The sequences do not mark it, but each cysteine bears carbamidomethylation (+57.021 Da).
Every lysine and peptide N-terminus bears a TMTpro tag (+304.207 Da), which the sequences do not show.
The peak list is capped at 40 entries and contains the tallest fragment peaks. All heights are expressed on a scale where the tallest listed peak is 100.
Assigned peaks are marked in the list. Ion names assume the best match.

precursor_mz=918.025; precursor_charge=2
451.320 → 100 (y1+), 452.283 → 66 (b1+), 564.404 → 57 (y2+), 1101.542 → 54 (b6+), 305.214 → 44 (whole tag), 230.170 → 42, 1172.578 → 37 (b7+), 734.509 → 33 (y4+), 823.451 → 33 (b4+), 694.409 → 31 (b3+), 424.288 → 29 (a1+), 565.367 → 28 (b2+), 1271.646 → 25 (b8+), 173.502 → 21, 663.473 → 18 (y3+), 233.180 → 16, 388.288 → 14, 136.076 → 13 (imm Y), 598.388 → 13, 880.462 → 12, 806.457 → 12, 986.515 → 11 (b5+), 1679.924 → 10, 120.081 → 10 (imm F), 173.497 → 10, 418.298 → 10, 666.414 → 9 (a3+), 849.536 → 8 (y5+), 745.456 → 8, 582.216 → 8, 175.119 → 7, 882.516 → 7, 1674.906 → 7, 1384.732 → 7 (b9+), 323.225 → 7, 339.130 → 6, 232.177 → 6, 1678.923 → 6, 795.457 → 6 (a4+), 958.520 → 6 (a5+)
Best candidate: FLEEYDAVLK
ID confidence: confident
Modified residues: only the fixed ones | Elemental formula: C74[13C]14H137N13[15N]4O24 | Monoisotopic mass: 1834.0373 Da | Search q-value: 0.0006 | Measured neutral mass: 1834.035 Da | Order not shown by the fragments: none

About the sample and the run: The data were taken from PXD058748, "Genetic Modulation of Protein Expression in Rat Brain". The sample was taken from Rattus norvegicus. Conditions of this sample: material: whole brain. Peptides were generated by digestion with trypsin. Spectra from Orbitrap Fusion, fragmentation method HCD.